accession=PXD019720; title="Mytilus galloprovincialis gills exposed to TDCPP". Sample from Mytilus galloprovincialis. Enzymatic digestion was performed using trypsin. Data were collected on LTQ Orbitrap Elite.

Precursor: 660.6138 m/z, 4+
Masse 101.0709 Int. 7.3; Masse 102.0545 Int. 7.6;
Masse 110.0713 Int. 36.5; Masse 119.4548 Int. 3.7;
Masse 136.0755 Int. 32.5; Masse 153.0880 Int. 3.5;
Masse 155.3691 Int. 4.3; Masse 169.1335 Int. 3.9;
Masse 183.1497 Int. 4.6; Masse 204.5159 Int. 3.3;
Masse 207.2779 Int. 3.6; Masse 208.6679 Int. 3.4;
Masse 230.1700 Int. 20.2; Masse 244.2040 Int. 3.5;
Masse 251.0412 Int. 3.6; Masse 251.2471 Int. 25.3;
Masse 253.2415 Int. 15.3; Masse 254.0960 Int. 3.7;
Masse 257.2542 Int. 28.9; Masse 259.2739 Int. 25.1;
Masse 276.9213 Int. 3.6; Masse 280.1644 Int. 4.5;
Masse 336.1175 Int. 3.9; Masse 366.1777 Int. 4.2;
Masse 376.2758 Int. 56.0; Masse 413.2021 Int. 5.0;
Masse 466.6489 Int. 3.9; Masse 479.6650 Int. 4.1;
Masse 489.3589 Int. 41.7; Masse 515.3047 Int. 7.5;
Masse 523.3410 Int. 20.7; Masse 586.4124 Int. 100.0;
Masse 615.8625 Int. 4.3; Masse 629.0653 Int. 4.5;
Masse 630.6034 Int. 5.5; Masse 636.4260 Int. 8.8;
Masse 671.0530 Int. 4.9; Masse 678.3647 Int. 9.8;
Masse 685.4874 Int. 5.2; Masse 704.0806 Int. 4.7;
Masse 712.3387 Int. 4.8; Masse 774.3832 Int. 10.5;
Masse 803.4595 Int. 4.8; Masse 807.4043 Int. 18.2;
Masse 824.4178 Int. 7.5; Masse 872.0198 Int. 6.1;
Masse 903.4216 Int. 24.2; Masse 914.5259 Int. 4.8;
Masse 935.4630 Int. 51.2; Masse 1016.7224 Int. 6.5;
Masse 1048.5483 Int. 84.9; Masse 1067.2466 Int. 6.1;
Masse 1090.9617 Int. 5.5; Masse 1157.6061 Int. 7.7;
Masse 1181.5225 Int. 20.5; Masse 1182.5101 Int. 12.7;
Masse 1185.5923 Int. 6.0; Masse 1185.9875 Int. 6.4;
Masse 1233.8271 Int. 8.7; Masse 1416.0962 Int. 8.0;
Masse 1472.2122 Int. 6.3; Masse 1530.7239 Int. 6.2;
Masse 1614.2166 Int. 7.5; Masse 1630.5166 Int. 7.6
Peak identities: immonium Q (101.0709) | immonium E (102.0545) | immonium H (110.0713) | immonium Y (136.0755) | cleaved tag (230.1700) | int HLD (366.1777) | y1 (376.2758) | int PVTD (413.2021) | y2 (489.3589) | b3 (515.3047) | y3 (586.4124) | b4 (678.3647) | y4 (685.4874) | b5 (807.4043) | b6 (935.4630) | b7 (1048.5483) | a8 (1157.6061) | b8 (1185.5923)
Peptide: (+229.16)-VEGYEQLHLDEPVTDVPLK(+229.16)
Confidence: 99%
Chemical formula: C114[13C]8H193N25[15N]2O37
Calculated mass: 2638.4260 Da
Share of listed intensity explained: 57%
Bond coverage: 10 of 18
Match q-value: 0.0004
Protein: Link domain-containing protein (MGAL_10B058414, A0A8B6BRW7)
Position in protein: 904-922
Taxon: Mytilus galloprovincialis
Observed mass: 2638.426 Da
Order not shown by the fragments: V1-G3, L9-D15